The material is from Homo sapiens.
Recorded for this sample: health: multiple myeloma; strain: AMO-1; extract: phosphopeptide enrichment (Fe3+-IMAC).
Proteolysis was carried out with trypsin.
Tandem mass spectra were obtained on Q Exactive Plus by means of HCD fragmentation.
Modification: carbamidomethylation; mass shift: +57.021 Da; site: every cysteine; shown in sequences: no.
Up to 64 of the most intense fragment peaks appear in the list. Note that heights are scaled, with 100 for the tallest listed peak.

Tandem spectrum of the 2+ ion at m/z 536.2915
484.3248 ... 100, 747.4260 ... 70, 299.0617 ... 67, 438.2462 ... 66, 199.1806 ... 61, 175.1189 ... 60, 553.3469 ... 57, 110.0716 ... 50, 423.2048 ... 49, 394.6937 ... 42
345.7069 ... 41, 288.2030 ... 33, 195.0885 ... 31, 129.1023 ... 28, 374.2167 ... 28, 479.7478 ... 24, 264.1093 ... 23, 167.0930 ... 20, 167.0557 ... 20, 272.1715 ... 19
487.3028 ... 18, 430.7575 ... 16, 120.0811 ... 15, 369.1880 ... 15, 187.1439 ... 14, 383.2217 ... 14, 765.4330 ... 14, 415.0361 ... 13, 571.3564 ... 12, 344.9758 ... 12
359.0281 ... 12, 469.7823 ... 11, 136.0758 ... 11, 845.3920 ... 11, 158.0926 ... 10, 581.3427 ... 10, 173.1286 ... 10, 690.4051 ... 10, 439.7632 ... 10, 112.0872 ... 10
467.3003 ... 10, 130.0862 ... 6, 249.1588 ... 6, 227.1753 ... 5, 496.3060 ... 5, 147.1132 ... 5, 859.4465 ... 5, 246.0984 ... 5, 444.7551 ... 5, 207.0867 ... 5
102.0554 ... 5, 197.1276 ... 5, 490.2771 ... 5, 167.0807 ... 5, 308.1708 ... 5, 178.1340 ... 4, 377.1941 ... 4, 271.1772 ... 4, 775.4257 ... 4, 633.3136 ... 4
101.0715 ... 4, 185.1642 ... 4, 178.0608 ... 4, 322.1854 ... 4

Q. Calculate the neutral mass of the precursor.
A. The calculation (m/z − 1.00728) × 2 returns 1070.568 Da.

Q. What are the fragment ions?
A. 484.3248 (y4) | 747.4260 (y7-H3PO4) | 199.1806 (a2) | 175.1189 (y1) | 553.3469 (y5-H3PO4) | 110.0716 (imm H) | 423.2048 (y7^2) | 394.6937 (y6^2) | 345.7069 (y6-H3PO4^2) | 288.2030 (y2) | 195.0885 (int. GH) | 374.2167 (y7-H3PO4^2) | 479.7478 (y8^2) | 167.0930 (int. GH-CO) | 487.3028 (parent-H3PO4^2) | 430.7575 (y8-H3PO4^2) | 158.0926 (y1-NH3) | 690.4051 (y6-H3PO4) | 112.0872 (imm R-NH3) | 467.3003 (y4-NH3) | 227.1753 (b2) | 197.1276 (int. PV) | 490.2771 (b5-H3PO4) | 308.1708 (int. LGH) | 271.1772 (y2-NH3) | 633.3136 (y5-H2O)

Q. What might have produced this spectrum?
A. LLGHS(ph)PVLR
Estimated confidence: 0.99

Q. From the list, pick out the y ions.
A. y1, y2, y4, y6, y7 and y8.

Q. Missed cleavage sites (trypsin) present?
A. No.